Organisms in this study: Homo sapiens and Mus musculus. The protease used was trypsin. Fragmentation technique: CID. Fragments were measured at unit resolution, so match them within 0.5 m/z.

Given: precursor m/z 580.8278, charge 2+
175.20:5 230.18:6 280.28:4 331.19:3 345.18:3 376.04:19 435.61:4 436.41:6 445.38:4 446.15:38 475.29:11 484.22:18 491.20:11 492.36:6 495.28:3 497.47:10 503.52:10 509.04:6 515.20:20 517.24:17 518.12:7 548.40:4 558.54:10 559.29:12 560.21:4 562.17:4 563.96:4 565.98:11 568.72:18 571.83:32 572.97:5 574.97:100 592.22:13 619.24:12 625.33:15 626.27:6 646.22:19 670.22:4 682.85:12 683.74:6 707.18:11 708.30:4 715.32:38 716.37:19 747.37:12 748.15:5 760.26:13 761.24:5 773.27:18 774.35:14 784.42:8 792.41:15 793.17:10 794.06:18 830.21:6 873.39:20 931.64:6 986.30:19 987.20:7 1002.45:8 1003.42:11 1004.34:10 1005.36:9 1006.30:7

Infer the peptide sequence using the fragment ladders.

Converting the precursor at m/z 580.8278 (2+) to neutral mass gives 1159.641 Da.

b series, reading in from the N-terminus, initial value a proton (1.007):
b1 331.19: +330.18 = T with the terminal +229.16
b2 446.15: +114.96 = D
b3 517.24: +71.09 = A
b4 646.22: +128.98 = E
b5 760.26: +114.04 = N
b6 873.39: +113.13 = L/I
b7 986.30: +112.91 = L/I
Step from the last b ion to MH+ less water: 156.34 = R

matched_peptide = (tmt)-TDAENLLR; calculated_mass = 1159.640 Da. The steps do not tell L from I, so the letters chosen there are not shown by the ladders.

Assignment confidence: very high
Labelled peaks: 715.32 (y6) | 446.15 (b2) | 571.83 (precursor-H2O(2+)) | 873.39 (b6) | 515.20 (y4) | 716.37 (y6 isotope) | 986.30 (b7) | 646.22 (b4) | 517.24 (b3) | 760.26 (b5) | 518.12 (b3 isotope) | 987.20 (b7 isotope) | 761.24 (b5 isotope) | 331.19 (b1)